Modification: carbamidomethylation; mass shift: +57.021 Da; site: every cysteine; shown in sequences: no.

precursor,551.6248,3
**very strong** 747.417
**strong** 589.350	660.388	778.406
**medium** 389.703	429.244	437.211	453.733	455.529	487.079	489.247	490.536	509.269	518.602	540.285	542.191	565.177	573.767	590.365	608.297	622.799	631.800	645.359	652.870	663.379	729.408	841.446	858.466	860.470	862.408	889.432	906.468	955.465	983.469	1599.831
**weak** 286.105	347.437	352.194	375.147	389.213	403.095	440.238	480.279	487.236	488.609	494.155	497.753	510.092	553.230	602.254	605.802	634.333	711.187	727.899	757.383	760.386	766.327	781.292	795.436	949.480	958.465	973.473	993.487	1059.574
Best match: AVHEIIDQSASEILK
P(correct): 90%
Mods: none
Chemical formula: C72H121N19O25
Share of listed intensity explained: 53%
Backbone bonds with an ion: 6 of 14
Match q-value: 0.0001
Protein match: Mitochondrial escape protein 2 (PDIGIT_LOCUS4189, A0A9W4UA21)
Position in protein: 659-673
Species: Periconia digitata
Order not fixed by the main ion series: A1-E4, S11-K15
Fragment ions: 375.15 -> int(SASE); 389.70 -> b7 2+; 429.24 -> y8-H2O 2+; 437.21 -> b4; 453.73 -> b8 2+; 487.24 -> y9-NH3 2+; 589.35 -> y5; 631.80 -> b12-H2O 2+; 645.36 -> b6-H2O; 660.39 -> y6; 663.38 -> b6; 729.41 -> y7-H2O; 747.42 -> y7; 760.39 -> b7-H2O; 778.41 -> b7; 889.43 -> b8-NH3; 906.47 -> b8; 973.47 -> y9-NH3; 993.49 -> b9

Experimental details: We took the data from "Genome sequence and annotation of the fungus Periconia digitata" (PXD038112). Sampled organism(s): Periconia digitata. Sample details: strain: Y3 (CNCM I-4278); material: mycelium. The protease used was trypsin. Acquired on timsTOF Pro.